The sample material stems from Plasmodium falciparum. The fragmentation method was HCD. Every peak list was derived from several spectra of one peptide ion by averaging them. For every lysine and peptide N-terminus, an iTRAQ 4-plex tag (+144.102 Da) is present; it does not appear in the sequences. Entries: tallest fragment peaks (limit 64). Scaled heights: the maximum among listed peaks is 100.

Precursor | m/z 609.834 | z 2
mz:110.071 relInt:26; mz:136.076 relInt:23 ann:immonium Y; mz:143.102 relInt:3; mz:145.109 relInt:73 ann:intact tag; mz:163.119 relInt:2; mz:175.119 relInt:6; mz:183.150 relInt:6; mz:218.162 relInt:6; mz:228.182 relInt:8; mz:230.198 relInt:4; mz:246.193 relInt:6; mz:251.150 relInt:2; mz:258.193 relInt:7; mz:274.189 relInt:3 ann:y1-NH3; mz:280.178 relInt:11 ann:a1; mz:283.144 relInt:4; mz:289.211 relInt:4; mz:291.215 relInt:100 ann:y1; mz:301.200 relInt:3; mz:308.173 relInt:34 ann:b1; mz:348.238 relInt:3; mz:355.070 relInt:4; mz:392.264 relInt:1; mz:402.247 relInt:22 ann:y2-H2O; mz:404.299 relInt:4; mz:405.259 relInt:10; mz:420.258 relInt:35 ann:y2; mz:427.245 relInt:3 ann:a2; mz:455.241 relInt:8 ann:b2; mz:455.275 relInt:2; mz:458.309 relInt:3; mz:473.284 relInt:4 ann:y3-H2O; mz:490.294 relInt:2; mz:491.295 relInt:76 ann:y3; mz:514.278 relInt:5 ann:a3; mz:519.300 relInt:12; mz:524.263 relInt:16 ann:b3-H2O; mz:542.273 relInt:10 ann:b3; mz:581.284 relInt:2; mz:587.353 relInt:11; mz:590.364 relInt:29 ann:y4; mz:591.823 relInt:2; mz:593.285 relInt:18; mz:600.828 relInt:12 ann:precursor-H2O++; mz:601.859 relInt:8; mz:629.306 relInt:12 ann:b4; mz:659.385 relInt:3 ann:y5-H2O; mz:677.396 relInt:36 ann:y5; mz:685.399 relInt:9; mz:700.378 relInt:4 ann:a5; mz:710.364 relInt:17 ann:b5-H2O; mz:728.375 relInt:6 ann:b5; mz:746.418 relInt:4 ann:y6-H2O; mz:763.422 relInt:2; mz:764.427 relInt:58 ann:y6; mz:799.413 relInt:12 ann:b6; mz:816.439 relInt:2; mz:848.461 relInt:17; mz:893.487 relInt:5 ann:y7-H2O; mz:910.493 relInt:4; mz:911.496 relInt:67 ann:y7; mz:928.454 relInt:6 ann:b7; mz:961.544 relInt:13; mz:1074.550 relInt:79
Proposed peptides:
#1 YFSSVAEK (99%)
Formula: C51[13C]6H87N11[15N]2O16 | Calculated mass: 1217.6536 Da | Matched intensity: 70% | Bond coverage: 7 of 7 | Order not shown by the fragments: none